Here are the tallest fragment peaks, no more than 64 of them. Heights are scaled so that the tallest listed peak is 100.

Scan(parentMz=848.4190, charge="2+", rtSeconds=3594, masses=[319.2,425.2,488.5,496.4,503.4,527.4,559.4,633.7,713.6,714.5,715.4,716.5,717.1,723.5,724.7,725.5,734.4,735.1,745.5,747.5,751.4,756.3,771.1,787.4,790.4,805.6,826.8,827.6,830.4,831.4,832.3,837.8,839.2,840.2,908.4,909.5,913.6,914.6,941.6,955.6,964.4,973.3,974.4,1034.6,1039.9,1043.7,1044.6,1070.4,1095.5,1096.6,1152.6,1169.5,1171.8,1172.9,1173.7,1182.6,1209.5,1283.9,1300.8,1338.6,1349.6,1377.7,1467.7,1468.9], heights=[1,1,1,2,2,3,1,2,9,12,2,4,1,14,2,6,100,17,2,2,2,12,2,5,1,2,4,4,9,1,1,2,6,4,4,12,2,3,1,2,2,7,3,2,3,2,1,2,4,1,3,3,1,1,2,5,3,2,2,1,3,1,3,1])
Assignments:
y13^2	734.4
y7	723.5
y8	909.5
b8	973.3
y13-18^2	725.5
b7	787.4
y10	1182.6
y9	1095.5
y5	527.4
y13	1467.7
b8 isotope	974.4
b10	1169.5
b8-18	955.6
y7 isotope	724.7
y9 isotope	1096.6
y13 isotope	1468.9
Match: VEPSTSWWPVSSAEK[+6.0201] (firm, 99%)
PTMs: a heavy SILAC label on K15 | Chemical formula: C71[13C]6H112N18O25 | Monoisotopic mass: 1694.8247 Da | Precursor error: -0.8 ppm | Explained intensity: 53% | Source protein: Integrin alpha-7 (Itga7, Q61738) | Precursor neutral mass: 1694.823 Da | Order taken from the database: V1-E2, P3-T5, P9-V10, S11-K15

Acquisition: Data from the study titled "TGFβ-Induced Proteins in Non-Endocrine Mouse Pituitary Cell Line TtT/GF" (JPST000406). The sample was obtained from Mus musculus. Sample details: strain: TtT/GF; material: cultured cells; silac mix: vehicle (light) and TGFβ (heavy); fraction: fraction 4. The peptides result from digestion with trypsin. Source instrument: LTQ Orbitrap. Fragment tolerance: 0.5 m/z.